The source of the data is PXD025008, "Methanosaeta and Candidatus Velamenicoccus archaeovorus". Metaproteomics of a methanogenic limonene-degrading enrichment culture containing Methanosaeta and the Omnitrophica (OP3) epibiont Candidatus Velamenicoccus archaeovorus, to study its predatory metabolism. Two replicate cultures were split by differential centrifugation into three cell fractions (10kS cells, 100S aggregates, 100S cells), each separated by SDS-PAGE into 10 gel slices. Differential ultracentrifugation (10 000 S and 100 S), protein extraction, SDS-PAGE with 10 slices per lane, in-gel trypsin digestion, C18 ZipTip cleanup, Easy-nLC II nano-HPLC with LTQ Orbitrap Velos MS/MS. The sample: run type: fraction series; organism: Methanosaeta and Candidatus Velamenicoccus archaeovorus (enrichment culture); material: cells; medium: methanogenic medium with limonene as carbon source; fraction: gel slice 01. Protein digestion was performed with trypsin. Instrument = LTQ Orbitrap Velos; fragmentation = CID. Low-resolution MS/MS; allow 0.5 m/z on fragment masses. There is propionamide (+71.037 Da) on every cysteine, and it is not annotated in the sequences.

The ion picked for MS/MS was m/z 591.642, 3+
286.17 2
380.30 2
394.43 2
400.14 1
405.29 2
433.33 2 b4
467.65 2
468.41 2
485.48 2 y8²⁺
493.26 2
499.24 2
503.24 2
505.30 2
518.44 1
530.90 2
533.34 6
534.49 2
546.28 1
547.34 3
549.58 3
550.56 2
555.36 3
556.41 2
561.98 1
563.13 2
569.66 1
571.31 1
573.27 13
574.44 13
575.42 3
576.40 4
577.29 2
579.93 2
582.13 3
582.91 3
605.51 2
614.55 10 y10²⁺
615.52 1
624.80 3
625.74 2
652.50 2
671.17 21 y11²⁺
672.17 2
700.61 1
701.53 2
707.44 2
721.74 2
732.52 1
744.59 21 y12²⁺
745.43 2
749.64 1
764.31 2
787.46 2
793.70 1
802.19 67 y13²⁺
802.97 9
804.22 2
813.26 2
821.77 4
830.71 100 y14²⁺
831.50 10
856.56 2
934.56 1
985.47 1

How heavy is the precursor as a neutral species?
Taking the proton mass 1.00728 off the m/z and then multiplying by 3 gives 1771.904 Da.

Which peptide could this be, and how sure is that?
LGDFIEEIGFETFKK - 99%

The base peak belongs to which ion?
The ion y14²⁺ accounts for m/z 830.71: the last 14 residues (GDFIEEIGFETFKK), charge 2+.

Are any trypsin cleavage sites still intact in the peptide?
No cut occurred after K14, so the count is 1.